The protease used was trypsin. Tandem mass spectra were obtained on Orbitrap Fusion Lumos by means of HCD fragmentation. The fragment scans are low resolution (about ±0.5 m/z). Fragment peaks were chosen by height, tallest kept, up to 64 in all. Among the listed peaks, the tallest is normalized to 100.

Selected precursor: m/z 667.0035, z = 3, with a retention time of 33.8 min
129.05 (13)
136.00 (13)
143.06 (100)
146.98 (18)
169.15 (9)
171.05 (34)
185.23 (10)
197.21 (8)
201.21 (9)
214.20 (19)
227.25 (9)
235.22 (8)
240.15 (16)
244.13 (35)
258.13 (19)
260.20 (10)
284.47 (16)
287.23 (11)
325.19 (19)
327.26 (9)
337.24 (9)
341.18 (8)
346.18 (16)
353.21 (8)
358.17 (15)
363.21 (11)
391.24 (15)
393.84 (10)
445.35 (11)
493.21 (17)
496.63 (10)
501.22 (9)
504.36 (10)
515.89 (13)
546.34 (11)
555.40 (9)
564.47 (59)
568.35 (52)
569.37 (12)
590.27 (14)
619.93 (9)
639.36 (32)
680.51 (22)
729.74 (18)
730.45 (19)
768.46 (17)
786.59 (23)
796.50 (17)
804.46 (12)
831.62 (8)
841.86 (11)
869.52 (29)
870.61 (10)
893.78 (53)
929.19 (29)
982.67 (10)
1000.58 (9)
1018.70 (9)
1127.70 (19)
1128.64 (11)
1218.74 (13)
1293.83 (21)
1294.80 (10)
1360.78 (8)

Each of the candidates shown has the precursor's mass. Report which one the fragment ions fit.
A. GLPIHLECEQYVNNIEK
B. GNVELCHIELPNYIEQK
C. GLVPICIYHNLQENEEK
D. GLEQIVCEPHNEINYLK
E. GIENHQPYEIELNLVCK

The answer is D. Matching b and y ions: 6 for A, 3 for B, 5 for C, 11 for D and 2 for E.

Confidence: 0.99
Annotation:
y(1)-H2O 129.05
Imm-Y 136.00
a(2) 143.06
y(1) 146.98
b(2) 171.05
y(2) 260.20
y(8) 2+ 515.89
y(9) 2+ 564.47
y(11) 2+ 680.51
y(12) 2+ 729.74
y(13) 2+ 786.59
y(7) 893.78
y(9) 1127.70
y(9) M+1 1128.64